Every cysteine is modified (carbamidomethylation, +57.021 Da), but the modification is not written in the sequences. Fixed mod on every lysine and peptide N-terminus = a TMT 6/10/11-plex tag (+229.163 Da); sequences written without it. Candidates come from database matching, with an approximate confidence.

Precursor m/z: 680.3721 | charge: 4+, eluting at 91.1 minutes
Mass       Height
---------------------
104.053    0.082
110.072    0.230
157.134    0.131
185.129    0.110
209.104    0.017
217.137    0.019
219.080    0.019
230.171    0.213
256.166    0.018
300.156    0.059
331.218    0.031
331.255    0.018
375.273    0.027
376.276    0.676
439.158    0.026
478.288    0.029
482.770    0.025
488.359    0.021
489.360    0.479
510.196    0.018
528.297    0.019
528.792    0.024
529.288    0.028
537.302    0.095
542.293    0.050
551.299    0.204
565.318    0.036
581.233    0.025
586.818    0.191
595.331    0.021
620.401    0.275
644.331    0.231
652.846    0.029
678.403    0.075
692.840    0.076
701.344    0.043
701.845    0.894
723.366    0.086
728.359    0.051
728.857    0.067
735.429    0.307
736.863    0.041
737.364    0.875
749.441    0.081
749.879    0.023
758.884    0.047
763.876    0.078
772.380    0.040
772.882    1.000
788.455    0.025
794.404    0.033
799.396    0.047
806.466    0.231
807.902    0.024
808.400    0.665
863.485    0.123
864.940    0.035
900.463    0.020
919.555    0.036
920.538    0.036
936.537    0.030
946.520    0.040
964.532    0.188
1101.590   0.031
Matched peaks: 376.276 = y1 | 489.360 = y2 | 620.401 = y3 | 735.429 = y4 | 806.466 = y5 | 919.555 = y6 | 331.218 = b1 | 478.288 = b2 | 565.318 = b3 | 678.403 = b4 | 749.441 = b5 | 863.485 = b6 | 964.532 = b7 | 1101.590 = b8 | 551.299 = b8^2 | 586.818 = b9^2 | 644.331 = b10^2 | 701.845 = b11^2 | 737.364 = b12^2 | 772.882 = b13^2 | 808.400 = b14^2 | 864.940 = b15^2 | 900.463 = b16^2 | 788.455 = y5-H2O | 946.520 = b7-H2O | 542.293 = b8-H2O^2 | 692.840 = b11-H2O^2 | 728.359 = b12-H2O^2 | 728.857 = b12-NH3^2 | 763.876 = b13-H2O^2 | 799.396 = b14-H2O^2 | 936.537 = a7 | 157.134 = int(LA-CO) | 185.129 = int(LA) | 209.104 = int(HA) | 256.166 = int(AAI) | 300.156 = int(IAD) | 439.158 = int(HADD) | 104.053 = immonium M | 110.072 = immonium H | 230.171 = cleaved tag
Potential peptides:
- TFSLANTHADDAAAIAIADMLK (prob. 99%)
Modifications: only the fixed ones | Chemical formula: C114[13C]8H198N28[15N]2O37S | Theoretical neutral mass: 2717.4464 Da | Bonds covered: 21 of 21 | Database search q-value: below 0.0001 | Observed mass: 2717.459 Da

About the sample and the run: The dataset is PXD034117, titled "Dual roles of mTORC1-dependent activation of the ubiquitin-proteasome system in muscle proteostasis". The sample is from Mus musculus. Proteomics of mouse muscle with chronic mTORC1 stimulation through muscle-specific Tsc1 deletion, with or without PKB/Akt stimulation, compared with controls. The study tests how mTORC1 drives ubiquitin-proteasome system stimulation and muscle atrophy. Sample details: material: skeletal muscle. The peptides come from proteins digested with trypsin. The data come from Q Exactive HF.